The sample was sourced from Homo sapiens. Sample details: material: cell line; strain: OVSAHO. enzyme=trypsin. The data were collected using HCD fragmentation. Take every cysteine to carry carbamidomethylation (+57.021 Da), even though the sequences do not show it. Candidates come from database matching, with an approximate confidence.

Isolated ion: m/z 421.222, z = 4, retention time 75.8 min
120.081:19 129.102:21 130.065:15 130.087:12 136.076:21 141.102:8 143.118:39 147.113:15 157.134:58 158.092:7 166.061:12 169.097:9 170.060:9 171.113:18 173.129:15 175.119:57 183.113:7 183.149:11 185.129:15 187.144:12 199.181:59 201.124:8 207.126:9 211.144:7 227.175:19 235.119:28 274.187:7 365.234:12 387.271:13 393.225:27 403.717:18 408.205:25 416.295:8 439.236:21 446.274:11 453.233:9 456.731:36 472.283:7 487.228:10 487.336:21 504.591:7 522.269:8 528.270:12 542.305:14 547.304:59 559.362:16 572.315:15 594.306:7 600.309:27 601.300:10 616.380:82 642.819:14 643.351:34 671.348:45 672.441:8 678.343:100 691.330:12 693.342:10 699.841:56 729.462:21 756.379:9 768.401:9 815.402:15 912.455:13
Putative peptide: VALNSREPHMCLVR (99%)
Modifications: only the fixed ones; Monoisotopic mass: 1680.8552 Da; Protein match: WD repeat-containing protein 43 (WDR43, Q15061); Residues: 362-375; Protein's organism: Homo sapiens; Neutral mass: 1680.859 Da; Order not shown by the fragments: S5-E7
Ion assignments: a(2) at 143.118, y(1)-17 at 158.092, b(2) at 171.113, y(1) at 175.119, y(2) at 274.187, y(3) at 387.271, y(6)^2+ at 408.205, y(7)^2+ at 456.731, internal NSRE at 487.228, y(12)^3+ at 504.591, y(13)^3+ at 528.270, y(4) at 547.304, y(10)^2+ at 642.819, y(5) at 678.343, y(11)-17^2+ at 691.330, y(11)^2+ at 699.841, y(12)^2+ at 756.379, y(6) at 815.402, y(7) at 912.455